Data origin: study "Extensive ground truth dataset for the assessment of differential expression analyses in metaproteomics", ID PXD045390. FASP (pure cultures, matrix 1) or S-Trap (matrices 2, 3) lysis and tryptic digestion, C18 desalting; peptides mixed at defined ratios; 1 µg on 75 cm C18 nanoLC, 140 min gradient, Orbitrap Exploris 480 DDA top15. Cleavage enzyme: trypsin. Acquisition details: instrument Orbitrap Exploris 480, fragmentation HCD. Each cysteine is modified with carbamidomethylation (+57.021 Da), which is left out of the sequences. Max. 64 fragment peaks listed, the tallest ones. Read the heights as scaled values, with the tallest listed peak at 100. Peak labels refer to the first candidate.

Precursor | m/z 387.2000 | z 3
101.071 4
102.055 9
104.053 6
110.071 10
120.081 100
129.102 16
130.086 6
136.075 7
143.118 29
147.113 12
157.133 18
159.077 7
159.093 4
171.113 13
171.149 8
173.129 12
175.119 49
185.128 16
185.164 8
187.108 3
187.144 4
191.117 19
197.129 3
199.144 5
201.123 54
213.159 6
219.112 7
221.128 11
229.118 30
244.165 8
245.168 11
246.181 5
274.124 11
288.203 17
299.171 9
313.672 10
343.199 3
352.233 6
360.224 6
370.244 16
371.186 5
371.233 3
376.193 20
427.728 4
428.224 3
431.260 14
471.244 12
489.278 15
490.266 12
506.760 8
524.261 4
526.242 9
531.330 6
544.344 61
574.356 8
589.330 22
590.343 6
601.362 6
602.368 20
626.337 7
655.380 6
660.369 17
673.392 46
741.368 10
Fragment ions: immonium H = 110.071 | immonium F = 120.081 | y1 = 175.119 | a2 = 191.117 | b2 = 219.112 | y6++ = 313.672 | y7++ = 371.186 | y4 = 376.193 | y8++ = 427.728 | y9++ = 471.244 | y5 = 489.278 | y10++ = 506.760 | y6 = 626.337 | y7 = 741.368
Rank 1: FASLDHISGGR
Assignment confidence: confident, 99%
Theoretical neutral mass: 1158.5782 Da | Mass error: +0.0 ppm | Cleavages seen: 8 of 10 | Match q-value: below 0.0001 | Order taken from the database: S8-G10